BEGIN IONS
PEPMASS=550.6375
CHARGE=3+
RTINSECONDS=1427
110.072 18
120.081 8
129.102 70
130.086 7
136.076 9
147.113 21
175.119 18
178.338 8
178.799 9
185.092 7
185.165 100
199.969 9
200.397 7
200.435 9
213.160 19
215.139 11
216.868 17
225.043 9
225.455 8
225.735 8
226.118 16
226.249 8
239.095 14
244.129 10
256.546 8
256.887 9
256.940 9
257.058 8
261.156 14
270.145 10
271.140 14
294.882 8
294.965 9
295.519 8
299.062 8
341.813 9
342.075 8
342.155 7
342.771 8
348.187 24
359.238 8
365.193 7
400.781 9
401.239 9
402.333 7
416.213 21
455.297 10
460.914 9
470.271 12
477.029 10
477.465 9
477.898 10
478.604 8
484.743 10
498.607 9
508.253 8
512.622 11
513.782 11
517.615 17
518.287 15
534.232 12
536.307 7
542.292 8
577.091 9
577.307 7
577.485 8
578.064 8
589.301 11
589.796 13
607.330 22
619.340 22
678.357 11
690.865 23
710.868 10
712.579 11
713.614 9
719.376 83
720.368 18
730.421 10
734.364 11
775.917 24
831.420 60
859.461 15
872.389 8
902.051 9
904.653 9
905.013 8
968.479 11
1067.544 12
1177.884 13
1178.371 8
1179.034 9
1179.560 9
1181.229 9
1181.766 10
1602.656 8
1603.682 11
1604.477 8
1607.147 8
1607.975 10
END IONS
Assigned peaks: 147.113: y1, 261.156: y2, 348.187: y3, 619.340: y6, 734.364: y7, 831.420: y8, 416.213: y8++, 968.479: y9, 484.743: y9++, 1067.544: y10, 719.376: y12++, 775.917: y13++, 517.615: y13+++, 213.160: b2, 455.297: b3, 129.102: y1-H2O, 130.086: y1-NH3, 244.129: y2-NH3, 589.301: y11-H2O++, 589.796: y11-NH3++, 710.868: y12-NH3++, 401.239: b6-H2O++, 185.165: a2, 365.193: internal-QVH, 470.271: internal-K(+114.04)QV, 607.330: internal-K(+114.04)QVH, 110.072: Imm-H
First choice: VLK(+114.04)QVHPDTGISNK
Match confidence: 0.99
Chemical formula: C71H120N22O23
Calculated monoisotopic mass: 1648.8897 Da
Matched intensity: 48%
Cleavages seen: 11 of 13
Measured neutral mass: 1648.891 Da

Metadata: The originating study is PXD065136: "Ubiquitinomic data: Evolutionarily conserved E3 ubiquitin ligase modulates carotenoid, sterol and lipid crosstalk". The specimen is from Phaffia rhodozyma. Enzyme: trypsin. Recorded with HCD fragmentation (instrument: Q Exactive HF-X).